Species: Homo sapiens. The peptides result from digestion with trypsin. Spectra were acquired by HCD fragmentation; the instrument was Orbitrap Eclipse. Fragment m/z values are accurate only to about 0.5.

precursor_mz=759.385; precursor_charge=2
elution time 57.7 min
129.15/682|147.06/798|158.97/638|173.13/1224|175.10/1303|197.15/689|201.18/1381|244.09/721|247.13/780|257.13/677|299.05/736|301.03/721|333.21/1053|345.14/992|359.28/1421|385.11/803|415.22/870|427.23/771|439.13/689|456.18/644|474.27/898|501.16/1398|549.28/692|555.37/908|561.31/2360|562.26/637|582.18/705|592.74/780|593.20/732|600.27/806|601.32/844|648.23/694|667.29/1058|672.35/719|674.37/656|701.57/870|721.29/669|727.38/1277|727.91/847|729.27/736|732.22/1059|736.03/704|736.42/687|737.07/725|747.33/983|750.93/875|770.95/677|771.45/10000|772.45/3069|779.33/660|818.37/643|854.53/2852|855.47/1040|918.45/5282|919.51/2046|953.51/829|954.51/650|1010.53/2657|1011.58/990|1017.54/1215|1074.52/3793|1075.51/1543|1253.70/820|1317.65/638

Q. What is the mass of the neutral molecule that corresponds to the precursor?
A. First m/z − 1.00728, then × 2: 1516.755 Da.

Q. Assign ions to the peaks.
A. 173.13 a2, 175.10 y1, 201.18 b2, 359.28 y3, 427.23 b4-17, 456.18 y4-18, 474.27 y4, 501.16 b5, 561.31 y5, 562.26 y5 iso1, 582.18 b6-18, 600.27 b6, 674.37 y6, 729.27 b7-18, 747.33 b7, 771.45 y7, 772.45 y7 iso1, 918.45 y8, 919.51 y8 iso1, 1017.54 y9, 1074.52 y10, 1075.51 y10 iso1, 1317.65 y12

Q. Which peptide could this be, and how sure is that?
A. VTDQGVM(ox)PLSDALR - 99%